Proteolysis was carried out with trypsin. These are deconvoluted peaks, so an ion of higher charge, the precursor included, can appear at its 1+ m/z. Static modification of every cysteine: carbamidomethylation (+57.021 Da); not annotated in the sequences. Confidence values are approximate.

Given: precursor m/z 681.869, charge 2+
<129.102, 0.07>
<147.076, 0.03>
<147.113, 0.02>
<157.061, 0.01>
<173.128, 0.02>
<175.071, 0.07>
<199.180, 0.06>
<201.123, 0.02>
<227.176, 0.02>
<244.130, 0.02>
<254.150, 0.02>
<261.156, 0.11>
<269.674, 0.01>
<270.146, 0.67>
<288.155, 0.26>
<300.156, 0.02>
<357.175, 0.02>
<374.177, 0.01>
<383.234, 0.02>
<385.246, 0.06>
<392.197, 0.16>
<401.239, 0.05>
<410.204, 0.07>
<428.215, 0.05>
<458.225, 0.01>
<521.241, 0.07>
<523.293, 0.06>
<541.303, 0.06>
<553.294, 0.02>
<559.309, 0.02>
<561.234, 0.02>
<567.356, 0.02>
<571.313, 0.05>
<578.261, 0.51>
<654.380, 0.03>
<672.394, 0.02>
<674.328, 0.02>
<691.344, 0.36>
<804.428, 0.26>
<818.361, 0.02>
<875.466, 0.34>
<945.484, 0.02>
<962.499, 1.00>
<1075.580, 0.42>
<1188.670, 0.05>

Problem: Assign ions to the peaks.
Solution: 147.113 = y1 | 261.156 = y2 | 392.197 = y3 | 521.241 = y4 | 578.261 = y5 | 691.344 = y6 | 804.428 = y7 | 875.466 = y8 | 962.499 = y9 | 1075.580 = y10 | 1188.670 = y11 | 175.071 = b2 | 288.155 = b3 | 401.239 = b4 | 559.309 = b6 | 672.394 = b7 | 129.102 = y1-H2O | 244.130 = y2-NH3 | 561.234 = y5-NH3 | 157.061 = b2-H2O | 270.146 = b3-H2O | 541.303 = b6-H2O | 654.380 = b7-H2O | 147.076 = a2 | 173.128 = int SL-CO | 199.180 = int LL-CO | 201.123 = int SL | 227.176 = int LL | 300.156 = int LGE | 385.246 = int LLSA

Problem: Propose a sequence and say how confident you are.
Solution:
- SSLLSALLGEMNK (prob. 0.99)

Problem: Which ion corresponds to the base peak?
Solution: Identity of m/z 962.499: y9 - the last 9 residues (SALLGEMNK), charge 1+.